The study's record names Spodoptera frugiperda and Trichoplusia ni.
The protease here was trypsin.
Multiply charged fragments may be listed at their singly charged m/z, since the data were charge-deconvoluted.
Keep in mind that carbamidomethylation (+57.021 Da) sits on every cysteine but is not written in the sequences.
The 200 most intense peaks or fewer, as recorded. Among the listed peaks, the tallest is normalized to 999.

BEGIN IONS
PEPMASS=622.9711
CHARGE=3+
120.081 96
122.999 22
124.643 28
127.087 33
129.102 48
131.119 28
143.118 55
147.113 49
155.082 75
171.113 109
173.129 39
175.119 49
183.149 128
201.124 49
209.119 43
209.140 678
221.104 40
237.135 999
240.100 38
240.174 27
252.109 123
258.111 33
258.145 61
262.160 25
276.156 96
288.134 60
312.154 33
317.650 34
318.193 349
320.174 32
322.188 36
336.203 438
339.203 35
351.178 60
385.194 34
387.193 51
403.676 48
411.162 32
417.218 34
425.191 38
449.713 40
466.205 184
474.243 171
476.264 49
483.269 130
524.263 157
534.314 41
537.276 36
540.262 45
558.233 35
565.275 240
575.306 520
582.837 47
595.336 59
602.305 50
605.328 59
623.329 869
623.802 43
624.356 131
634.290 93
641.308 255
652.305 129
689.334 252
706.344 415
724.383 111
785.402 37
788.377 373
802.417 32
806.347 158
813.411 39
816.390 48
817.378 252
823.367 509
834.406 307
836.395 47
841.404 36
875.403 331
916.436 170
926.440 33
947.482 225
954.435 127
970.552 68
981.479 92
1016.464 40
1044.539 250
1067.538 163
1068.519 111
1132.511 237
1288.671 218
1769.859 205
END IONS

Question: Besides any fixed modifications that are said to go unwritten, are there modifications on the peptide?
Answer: No, there is none to report.

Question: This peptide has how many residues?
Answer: It contains 17 residues.

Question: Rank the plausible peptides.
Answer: HNVDVSNGPLQMGLEEK - 99%

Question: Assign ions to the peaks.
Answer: 147.113 -> y1; 276.156 -> y2; 575.306 -> y5; 706.344 -> y6; 834.406 -> y7; 947.482 -> y8; 474.243 -> y8++; 1044.539 -> y9; 252.109 -> b2; 351.178 -> b3; 466.205 -> b4; 565.275 -> b5; 652.305 -> b6; 823.367 -> b8; 129.102 -> y1-H2O; 258.145 -> y2-H2O; 816.390 -> y7-H2O; 817.378 -> y7-NH3; 634.290 -> b6-H2O; 317.650 -> b6-H2O++; 806.347 -> b8-NH3; 403.676 -> b8-NH3++; 537.276 -> a5; 339.203 -> internal PLQ

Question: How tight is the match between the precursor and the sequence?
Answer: Using the theoretical m/z of 622.9720, one obtains an error of -1.4 ppm.

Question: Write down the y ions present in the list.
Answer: y1, y2, y5, y6, y7, y8 and y9.